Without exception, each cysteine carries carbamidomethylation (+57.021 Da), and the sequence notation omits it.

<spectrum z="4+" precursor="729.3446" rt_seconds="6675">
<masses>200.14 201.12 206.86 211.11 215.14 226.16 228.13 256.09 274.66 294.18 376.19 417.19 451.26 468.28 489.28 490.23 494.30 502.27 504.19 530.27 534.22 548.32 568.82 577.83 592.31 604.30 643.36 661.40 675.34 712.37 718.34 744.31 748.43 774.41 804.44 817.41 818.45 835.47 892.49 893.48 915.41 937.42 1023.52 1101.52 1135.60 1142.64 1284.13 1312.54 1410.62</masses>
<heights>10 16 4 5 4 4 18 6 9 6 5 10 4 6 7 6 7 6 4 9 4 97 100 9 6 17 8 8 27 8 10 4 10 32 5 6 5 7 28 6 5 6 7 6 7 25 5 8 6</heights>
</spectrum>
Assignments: y3 = 451.26, y4 = 548.32, y4++ = 274.66, y5 = 661.40, y6 = 748.43, y7 = 835.47, y8 = 892.49, y9 = 1023.52, b2 = 201.12, y7-NH3 = 818.45, b14-H2O++ = 744.31, b18-H2O++ = 937.42
ID: SLDSAETYSQHAQSLDGTMGSSIPLYR
Reliability: probable, 90%
PTMs: none; Molecular formula: C123H192N34O46S; Mass error: +1.4 ppm; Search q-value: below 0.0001; Protein's organism: Mus musculus; Measured neutral mass: 2913.349 Da

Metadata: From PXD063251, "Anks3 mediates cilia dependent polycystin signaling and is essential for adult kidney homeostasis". Taxon: Mus musculus. Experimental condition: strain: Pkd1 flox/flox; Pax8rtTA; TetOCre; material: primary kidney cell culture; extract: anti-Anks3 immunoprecipitate, 75 kDa gel band. The proteins had been digested by trypsin. The instrument used was Q Exactive Plus.